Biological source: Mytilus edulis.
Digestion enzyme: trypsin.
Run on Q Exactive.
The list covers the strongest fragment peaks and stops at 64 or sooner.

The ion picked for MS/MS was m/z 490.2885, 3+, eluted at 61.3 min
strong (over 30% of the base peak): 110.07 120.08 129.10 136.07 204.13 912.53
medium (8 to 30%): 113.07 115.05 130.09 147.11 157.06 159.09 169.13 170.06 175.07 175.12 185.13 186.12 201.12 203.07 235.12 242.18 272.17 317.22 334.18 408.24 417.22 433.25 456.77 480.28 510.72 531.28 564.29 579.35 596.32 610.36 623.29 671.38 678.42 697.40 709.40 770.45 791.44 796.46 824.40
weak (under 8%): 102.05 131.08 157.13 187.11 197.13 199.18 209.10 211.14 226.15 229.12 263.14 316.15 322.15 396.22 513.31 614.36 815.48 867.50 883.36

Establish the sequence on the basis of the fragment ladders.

Neutral mass 1467.844 Da (precursor m/z 490.2885, 3+).

y series, C-terminal end first, starting from the mass of water plus a proton (19.018):
y1 147.11: +128.09 = K
y2 204.13: +57.02 = G
y3 317.22: +113.09 = L/I
y4 480.28: +163.06 = Y
y5 579.35: +99.07 = V
y6 678.42: +99.07 = V
y7 815.48: +137.06 = H
y8 912.53: +97.05 = P
Last y ion to MH+: 556.32 = a stretch that the mass alone does not identify

b ladder, starting at 1.007 for a proton, read from the N-terminus:
b2 203.07: +202.06 = a gap, perhaps A + M, or D + S
b3 316.15: +113.08 = L/I
b? 791.44: +475.29 = a stretch that the mass alone does not identify

Given the precursor mass, the b ion at 316.15 and the y ion at 912.53 break bonds that are 241.18 apart: a gap, perhaps K + L/I

What the steps support is <202.06>L<241.18>PHVVYLGK; they leave the rest open. L = Leu or Ile.

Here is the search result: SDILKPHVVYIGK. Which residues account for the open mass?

Gap 202.06 -> SD (202.059)
Gap 241.18 -> LK (241.179)
Peptide mass: 1467.845 Da (calculated).

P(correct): 0.99
Assignments:
m/z 129.10: y1-H2O
m/z 136.07: imm(Y)
m/z 110.07: imm(H)
m/z 912.53: y8
m/z 204.13: y2
m/z 147.11: y1
m/z 456.77: y8++
m/z 130.09: y1-NH3
m/z 203.07: b2
m/z 579.35: y5
m/z 175.07: a2
m/z 480.28: y4
m/z 678.42: y6
m/z 317.22: y3
m/z 709.40: int. PHVVYI
m/z 408.24: y7++
m/z 791.44: b7
m/z 186.12: y2-H2O
m/z 433.25: int. PHVV
m/z 334.18: int. PHV
m/z 316.15: b3
m/z 815.48: y7
m/z 396.22: b7++
m/z 187.11: y2-NH3